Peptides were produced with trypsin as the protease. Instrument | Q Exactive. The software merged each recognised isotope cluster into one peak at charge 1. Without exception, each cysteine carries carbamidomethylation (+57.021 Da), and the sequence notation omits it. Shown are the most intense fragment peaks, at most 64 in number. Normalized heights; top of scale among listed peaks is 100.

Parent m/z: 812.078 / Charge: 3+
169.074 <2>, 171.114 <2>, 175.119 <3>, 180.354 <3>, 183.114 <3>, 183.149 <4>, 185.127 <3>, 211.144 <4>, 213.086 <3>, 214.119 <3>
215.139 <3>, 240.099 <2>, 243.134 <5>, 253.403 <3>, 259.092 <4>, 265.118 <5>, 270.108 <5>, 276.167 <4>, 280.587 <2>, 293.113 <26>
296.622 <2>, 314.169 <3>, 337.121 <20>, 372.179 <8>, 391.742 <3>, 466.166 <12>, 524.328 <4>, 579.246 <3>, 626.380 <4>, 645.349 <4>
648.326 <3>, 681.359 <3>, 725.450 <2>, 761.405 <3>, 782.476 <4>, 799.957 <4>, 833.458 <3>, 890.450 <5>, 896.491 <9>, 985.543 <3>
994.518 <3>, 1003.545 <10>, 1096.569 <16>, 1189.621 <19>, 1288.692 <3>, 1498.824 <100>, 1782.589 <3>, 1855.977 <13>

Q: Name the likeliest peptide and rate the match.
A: (+42.01)-MYEIEEVPLVWIELKDETR (0.99)

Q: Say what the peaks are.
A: 175.12 -> y1 +R, 276.17 -> y2 +T, 648.33 -> y5 +KDE, 761.41 -> y6 +L, 890.45 -> y7 +E, 1003.55 -> y8 +I, 1189.62 -> y9 +W, 1288.69 -> y10 +V, 1498.82 -> y12 +PL, 1855.98 -> y15 +EEV, 337.12 -> b2 +(+42.01)-MY, 466.17 -> b3 +E, 579.25 -> b4 +I, 985.54 -> y8-H2O, 183.15 -> int PL-CO, 211.14 -> int PL, 215.14 -> int EI-CO, 243.13 -> int EI, 259.09 -> int EE, 265.12 -> int YE-CO, 293.11 -> int YE